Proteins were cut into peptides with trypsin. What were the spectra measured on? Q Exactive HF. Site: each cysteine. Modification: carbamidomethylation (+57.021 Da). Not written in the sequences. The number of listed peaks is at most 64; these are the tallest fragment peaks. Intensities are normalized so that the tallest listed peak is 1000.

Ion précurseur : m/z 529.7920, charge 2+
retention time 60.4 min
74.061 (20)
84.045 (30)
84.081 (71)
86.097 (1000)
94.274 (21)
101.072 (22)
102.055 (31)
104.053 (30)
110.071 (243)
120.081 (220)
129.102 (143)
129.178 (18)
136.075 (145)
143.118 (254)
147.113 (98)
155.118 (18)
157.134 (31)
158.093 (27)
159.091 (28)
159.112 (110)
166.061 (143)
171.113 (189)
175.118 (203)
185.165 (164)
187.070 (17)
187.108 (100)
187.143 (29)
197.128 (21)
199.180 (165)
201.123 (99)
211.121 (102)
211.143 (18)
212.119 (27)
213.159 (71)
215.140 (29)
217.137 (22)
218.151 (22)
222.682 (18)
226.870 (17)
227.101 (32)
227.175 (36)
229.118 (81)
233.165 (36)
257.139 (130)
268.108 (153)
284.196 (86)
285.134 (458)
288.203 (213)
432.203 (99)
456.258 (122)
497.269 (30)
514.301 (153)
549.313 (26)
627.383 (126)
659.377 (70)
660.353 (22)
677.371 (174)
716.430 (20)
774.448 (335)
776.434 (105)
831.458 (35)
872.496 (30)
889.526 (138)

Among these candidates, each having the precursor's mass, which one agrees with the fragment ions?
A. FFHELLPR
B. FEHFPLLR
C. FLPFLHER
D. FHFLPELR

(D)

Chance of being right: 99%
Peak assignments:
| m/z | ion |
|---|---|
| 84.045 | Imm-E-H2O |
| 86.097 | Imm-L/I |
| 102.055 | Imm-E |
| 110.071 | Imm-H |
| 120.081 | Imm-F |
| 158.093 | y1-NH3 |
| 175.118 | y1 |
| 211.143 | int LP |
| 227.101 | int PE |
| 257.139 | a2 |
| 285.134 | b2 |
| 288.203 | y2 |
| 432.203 | b3 |
| 456.258 | y7(2+) |
| 497.269 | y4-NH3 |
| 514.301 | y4 |
| 627.383 | y5 |
| 774.448 | y6 |